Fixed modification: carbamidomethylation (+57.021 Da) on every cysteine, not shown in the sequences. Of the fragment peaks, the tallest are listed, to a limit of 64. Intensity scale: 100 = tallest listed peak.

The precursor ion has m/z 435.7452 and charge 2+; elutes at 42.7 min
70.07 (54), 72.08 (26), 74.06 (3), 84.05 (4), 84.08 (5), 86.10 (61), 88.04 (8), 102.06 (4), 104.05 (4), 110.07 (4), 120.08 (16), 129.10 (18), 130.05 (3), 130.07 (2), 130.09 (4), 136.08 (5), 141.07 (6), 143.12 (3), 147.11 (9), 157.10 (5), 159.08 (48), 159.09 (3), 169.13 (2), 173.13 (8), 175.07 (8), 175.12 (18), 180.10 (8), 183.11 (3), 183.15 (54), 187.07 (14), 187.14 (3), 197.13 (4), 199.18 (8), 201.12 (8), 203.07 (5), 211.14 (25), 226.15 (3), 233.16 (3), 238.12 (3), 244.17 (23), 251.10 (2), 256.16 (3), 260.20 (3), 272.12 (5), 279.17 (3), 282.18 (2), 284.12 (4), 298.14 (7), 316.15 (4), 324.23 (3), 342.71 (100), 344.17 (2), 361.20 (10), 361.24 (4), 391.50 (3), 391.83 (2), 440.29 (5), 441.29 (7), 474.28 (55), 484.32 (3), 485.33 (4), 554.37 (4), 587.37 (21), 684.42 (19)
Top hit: DAPIIWR
ID confidence: high, 98%
Chemical formula: C41H63N11O10
Calculated mass: 869.4759 Da
Precursor error: -0.1 ppm
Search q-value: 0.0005
Protein match: Iron-sulfur protein NUBPL (PSYICH_LOCUS1525, A0A9P0CC58)
Residues whose order the peaks leave open: D1-A2
Fragment matches:
70.07 54 imm(P)
72.08 26 unassigned
74.06 3 unassigned
84.05 4 unassigned
84.08 5 unassigned
86.10 61 imm(L/I)
88.04 8 a1
102.06 4 unassigned
104.05 4 unassigned
110.07 4 unassigned
120.08 16 unassigned
129.10 18 unassigned
130.05 3 unassigned
130.07 2 unassigned
130.09 4 unassigned
136.08 5 unassigned
141.07 6 unassigned
143.12 3 unassigned
147.11 9 unassigned
157.10 5 unassigned
159.08 48 a2
159.09 3 imm(W)
169.13 2 unassigned
173.13 8 unassigned
175.07 8 unassigned
175.12 18 y1
180.10 8 unassigned
183.11 3 unassigned
183.15 54 int(PI-CO)
187.07 14 b2
187.14 3 unassigned
197.13 4 unassigned
199.18 8 unassigned
201.12 8 unassigned
203.07 5 unassigned
211.14 25 int(PI)
226.15 3 unassigned
233.16 3 unassigned
238.12 3 unassigned
244.17 23 unassigned
251.10 2 unassigned
256.16 3 unassigned
260.20 3 unassigned
272.12 5 unassigned
279.17 3 unassigned
282.18 2 int(API)
284.12 4 b3
298.14 7 unassigned
316.15 4 unassigned
324.23 3 int(PII)
342.71 100 y5^2+
344.17 2 y2-NH3
361.20 10 y2
361.24 4 unassigned
391.50 3 unassigned
391.83 2 unassigned
440.29 5 unassigned
441.29 7 unassigned
474.28 55 y3
484.32 3 unassigned
485.33 4 unassigned
554.37 4 unassigned
587.37 21 y4
684.42 19 y5

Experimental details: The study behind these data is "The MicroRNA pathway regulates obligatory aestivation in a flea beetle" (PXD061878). The sample was taken from Psylliodes chrysocephalus. Sample conditions: material: whole body, adult females (pool of 4). Digest: trypsin. Precursors were fragmented using HCD; instrument: Q Exactive.